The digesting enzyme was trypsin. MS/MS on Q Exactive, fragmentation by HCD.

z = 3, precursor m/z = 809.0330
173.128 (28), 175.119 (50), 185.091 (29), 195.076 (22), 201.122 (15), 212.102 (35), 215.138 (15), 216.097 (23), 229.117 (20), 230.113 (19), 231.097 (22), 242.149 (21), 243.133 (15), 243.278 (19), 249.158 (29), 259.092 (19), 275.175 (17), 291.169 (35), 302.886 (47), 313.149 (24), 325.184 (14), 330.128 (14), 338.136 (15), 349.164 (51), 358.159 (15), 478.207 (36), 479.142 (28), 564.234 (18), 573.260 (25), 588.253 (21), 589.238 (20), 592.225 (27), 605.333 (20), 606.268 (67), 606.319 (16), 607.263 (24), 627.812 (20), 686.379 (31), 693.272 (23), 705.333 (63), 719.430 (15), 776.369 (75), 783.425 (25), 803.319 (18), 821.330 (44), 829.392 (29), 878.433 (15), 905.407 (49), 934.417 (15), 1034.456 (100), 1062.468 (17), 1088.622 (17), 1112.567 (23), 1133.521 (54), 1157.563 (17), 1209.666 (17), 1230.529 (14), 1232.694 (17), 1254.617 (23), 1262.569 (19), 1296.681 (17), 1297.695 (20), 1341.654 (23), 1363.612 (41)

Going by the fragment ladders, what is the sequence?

A neutral mass of 2424.077 Da follows from the precursor at m/z 809.0330 with charge 3+.

Reading the y ions from the C-terminus, with water plus a proton (19.018) as the start:
y1 175.119: +156.101 = R
y(n) 349.164: +174.045 = a mass that would fit S + S
y(n) 478.207: +129.043 = E
y(n) 606.268: +128.061 = Q
y(n) 705.333: +99.065 = V
y(n) 776.369: +71.036 = A
y(n) 905.407: +129.038 = E
y(n) 1034.456: +129.049 = E
y(n) 1133.521: +99.065 = V
y(n) 1262.569: +129.048 = E
y(n) 1363.612: +101.043 = T
Step from the last y ion to MH+: 1061.47 = residues left unassigned

Stepping through the b ions from the N-terminus, beginning from a proton (1.007):
b(n) 479.142: +478.135 = residues left unassigned
b(n) 592.225: +113.083 = L/I
b(n) 693.272: +101.047 = T
b(n) 821.330: +128.058 = Q
b(n) 934.417: +113.087 = L/I
b(n) 1062.468: +128.051 = Q

Sequence with mass gaps: <478.135>LTQLQTEVEEAVQE<174.045>R. Leu and Ile weigh the same, so both are written L.

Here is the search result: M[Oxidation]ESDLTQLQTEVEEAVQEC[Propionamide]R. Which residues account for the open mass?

478.135: M[Oxidation]ESD, 478.137 by calculation
174.045: C[Propionamide], 174.046 by calculation
Whole peptide: calculated 2424.078 Da, measured 2424.077.

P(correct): 0.90
Assigned peaks: 175.119: y1, 349.164: y2, 478.207: y3, 606.268: y4, 705.333: y5, 776.369: y6, 905.407: y7, 1034.456: y8, 1133.521: y9, 1262.569: y10, 1363.612: y11, 479.142: b4, 592.225: b5, 693.272: b6, 821.330: b7, 934.417: b8, 1062.468: b9, 231.097: y3-17^2, 588.253: y4-18, 589.238: y4-17, 803.319: b7-18, 564.234: a5, 201.122: internal-DL-28, 212.102: internal-TQ-18, 215.138: internal-LT, 229.117: internal-DL, 230.113: internal-TQ, 242.149: internal-QL, 259.092: internal-EE, 330.128: internal-EEA, 358.159: internal-EVE